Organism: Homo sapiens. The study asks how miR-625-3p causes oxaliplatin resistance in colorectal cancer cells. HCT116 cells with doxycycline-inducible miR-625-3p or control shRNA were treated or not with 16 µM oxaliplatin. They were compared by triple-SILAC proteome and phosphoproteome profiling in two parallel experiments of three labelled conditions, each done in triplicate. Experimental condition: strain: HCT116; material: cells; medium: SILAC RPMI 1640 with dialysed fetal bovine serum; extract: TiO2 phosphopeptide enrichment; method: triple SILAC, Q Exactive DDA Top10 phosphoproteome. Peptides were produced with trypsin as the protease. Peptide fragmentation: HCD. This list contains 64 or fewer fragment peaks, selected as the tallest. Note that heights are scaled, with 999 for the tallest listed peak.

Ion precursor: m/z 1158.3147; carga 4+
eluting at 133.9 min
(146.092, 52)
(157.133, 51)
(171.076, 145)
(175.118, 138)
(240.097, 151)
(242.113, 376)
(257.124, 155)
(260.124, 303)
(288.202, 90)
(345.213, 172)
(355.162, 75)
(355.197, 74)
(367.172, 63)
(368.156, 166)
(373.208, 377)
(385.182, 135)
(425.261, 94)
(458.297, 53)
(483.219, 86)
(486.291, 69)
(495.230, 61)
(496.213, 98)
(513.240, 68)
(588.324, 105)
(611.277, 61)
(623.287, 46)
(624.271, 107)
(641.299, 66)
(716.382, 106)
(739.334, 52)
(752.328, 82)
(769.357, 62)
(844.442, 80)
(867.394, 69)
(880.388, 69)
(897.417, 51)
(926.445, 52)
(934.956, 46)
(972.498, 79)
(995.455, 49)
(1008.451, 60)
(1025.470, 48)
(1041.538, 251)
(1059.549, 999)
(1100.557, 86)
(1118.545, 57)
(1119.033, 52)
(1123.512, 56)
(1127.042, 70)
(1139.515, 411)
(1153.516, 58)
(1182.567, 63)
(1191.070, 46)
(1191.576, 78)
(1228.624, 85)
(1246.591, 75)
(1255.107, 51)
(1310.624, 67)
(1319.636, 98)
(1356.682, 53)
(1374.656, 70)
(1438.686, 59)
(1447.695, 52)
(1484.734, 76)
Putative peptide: STAILPEQQQQQQQQQQQQQQQQQQQQQQQQQQYHIR as its M+1 isotope, toss-up, 40%; else STAILPEQQQQQQQQQQQ[Deamidated]QQQQQQQQQQQQQQQYHIR, long shot, 15%; else STAILPEQQQQQQQQQ[Deamidated]QQQQQQQQQQQQQQQQQYHIR, long shot, 5%; else STAILPEQQQQQQQQQQ[Deamidated]QQQQQQQQQQQQQQQQYHIR, long shot, 5%
Explained peaks for the leading candidate: 171.08: b2-H2O | 175.12: y1 | 242.11: b3-H2O | 257.12: internal-QQ | 260.12: b3 | 288.20: y2 | 345.21: a4 | 355.16: internal-PEQ | 355.20: b4-H2O | 373.21: b4 | 385.18: internal-QQQ | 425.26: y3 | 458.30: a5 | 483.22: internal-PEQQ | 486.29: b5 | 513.24: internal-QQQQ | 588.32: y4 | 611.28: internal-PEQQQ | 716.38: y5 | 739.33: internal-PEQQQQ | 844.44: y6 | 926.45: y14-NH3++ | 934.96: y14++ | 972.50: y7 | 1100.56: y8 | 1127.04: y17++ | 1182.57: y18-NH3++ | 1191.07: y18++ | 1191.58: y18++ 13C | 1228.62: y9 | 1246.59: y19-NH3++ | 1255.11: y19++ | 1310.62: y20-NH3++ | 1356.68: y10 | 1374.66: y21-NH3++ | 1438.69: y22-NH3++ | 1484.73: y11